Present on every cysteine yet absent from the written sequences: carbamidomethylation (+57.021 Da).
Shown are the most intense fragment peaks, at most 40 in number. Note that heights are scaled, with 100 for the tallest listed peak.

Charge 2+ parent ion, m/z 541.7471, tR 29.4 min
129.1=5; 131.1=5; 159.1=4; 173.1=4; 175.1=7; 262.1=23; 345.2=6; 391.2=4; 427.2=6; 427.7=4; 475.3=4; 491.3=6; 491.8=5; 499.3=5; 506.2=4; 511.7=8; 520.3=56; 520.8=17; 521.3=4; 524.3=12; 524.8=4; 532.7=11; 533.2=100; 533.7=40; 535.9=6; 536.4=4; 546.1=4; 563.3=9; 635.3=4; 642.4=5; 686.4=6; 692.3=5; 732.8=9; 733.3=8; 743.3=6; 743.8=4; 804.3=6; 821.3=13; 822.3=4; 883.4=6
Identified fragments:
533.2  precursor-18^2
520.3  y4
262.1  y2
821.3  b6
563.3  b4
175.1  y1
804.3  b6-17
883.4  y7
692.3  b5
635.3  y5
391.2  y3
822.3  b6 iso1
Candidate sequences:
1. (carb)-RFTDEESR (prob. 75%)
2. another sequence or form (prob. 25%)

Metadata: Species: Homo sapiens. The digesting enzyme was trypsin. Instrument = Orbitrap Fusion Lumos; fragmentation = HCD. Fragment masses are of low resolution, good to about 0.5 m/z.